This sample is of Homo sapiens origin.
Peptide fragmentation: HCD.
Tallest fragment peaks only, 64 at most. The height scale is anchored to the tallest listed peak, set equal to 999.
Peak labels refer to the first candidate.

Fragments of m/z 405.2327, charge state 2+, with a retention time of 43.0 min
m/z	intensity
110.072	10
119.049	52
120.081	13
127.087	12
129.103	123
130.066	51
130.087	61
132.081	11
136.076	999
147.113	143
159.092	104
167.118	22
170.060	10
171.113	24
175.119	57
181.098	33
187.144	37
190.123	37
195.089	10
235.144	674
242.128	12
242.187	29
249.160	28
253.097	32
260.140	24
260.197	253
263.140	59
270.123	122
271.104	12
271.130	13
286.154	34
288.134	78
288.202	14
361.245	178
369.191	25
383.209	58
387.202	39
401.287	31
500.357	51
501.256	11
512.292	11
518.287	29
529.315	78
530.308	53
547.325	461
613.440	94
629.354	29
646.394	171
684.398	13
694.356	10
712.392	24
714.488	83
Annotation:
- 147.113: y1
- 260.197: y2
- 361.245: y3
- 547.325: y4
- 646.394: y5
- 263.140: b2
- 129.103: y1-H2O
- 130.087: y1-NH3
- 242.187: y2-H2O
- 529.315: y4-H2O
- 235.144: a2
- 260.140: internal-WT-CO
- 270.123: internal-WT-H2O
- 286.154: internal-VW
- 288.134: internal-WT
- 369.191: internal-VWT-H2O
- 387.202: internal-VWT
- 136.076: immonium Y
- 159.092: immonium W
Best candidate: YVWTLK
Conf.: 99%
PTMs: none
Chemical formula: C41H60N8O9
Monoisotopic mass: 808.4483 Da
Precursor mass error: +3.1 ppm
Share of listed intensity explained: 79%
Source protein: Actin-related protein 2/3 complex subunit 1B (ARPC1B, O15143)
Order not fixed by the main ion series: none